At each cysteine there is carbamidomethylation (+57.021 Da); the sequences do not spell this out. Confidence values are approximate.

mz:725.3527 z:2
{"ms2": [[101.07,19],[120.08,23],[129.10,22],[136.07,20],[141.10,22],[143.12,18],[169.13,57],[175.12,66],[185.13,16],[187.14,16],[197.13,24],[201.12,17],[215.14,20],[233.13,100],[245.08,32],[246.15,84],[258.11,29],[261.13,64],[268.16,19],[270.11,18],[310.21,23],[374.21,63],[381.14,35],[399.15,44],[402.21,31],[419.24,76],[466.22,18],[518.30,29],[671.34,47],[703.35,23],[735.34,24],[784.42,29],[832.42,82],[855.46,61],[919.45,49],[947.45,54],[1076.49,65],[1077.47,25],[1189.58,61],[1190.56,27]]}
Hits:
1. M(+15.99)LLEDGQEVPFR: very strong
Modifications: oxidation on M1
Error: -4.2 ppm
Intensity explained: 53%
Bonds covered: 7 of 11
Protein's organism: Nitrospira moscoviensis
Observed mass: 1448.691 Da
Explained peaks:
233.13 a2
832.42 y7
419.24 y3
175.12 y1
1076.49 y9
261.13 b2
374.21 b3
1189.58 y10
947.45 y8
245.08 int ED
402.21 y3-NH3
258.11 int QE
518.30 y4
197.13 b2-CH4SO
120.08 immonium F
101.07 immonium Q

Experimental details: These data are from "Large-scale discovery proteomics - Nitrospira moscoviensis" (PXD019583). The sample under study is from Nitrospira moscoviensis. The sample: run type: fraction series; strain: M-1; genome: NZ_CP011801.1; material: cells; medium: NOB mineral salts medium with nitrite; setting: membrane bioreactor, steady state; extract: soluble protein fraction, high pH reversed-phase fractionated; fraction: high pH fraction 4. Digestion protease: trypsin. Which instrument? Q Exactive.